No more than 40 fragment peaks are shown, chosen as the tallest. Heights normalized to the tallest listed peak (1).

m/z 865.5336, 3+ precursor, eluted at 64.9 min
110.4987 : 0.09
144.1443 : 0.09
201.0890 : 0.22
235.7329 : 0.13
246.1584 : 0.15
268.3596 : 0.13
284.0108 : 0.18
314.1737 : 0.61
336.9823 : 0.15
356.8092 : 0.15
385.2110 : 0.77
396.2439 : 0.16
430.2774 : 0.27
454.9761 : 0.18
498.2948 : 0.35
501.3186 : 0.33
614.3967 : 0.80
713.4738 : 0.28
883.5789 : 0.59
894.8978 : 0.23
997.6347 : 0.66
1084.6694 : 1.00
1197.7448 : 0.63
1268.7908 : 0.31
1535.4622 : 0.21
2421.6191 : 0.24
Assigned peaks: y2 +AR = 246.1584 | y4 +AL = 430.2774 | y5 +A = 501.3186 | y6 +L = 614.3967 | y7 +V = 713.4738 | y9 +GL = 883.5789 | y10 +N = 997.6347 | y12 +LS = 1197.7448 | y13 +A = 1268.7908 | b2 +AE = 201.0890 | b3 +L = 314.1737 | b4 +A = 385.2110 | b5 +L = 498.2948
Leading candidate: AELALLSIVFVAVALSNGLVLAALAR
Certainty: 0.99
Theoretical neutral mass: 2593.5571 Da; Cleavages seen: 13 of 25; Source protein: Vasopressin V2 receptor (AVPR2, P30518); Protein positions: 39-64; Precursor neutral mass: 2593.579 Da

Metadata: Sample origin: Homo sapiens. The digest was prepared with trypsin. The spectra were recorded with HCD fragmentation.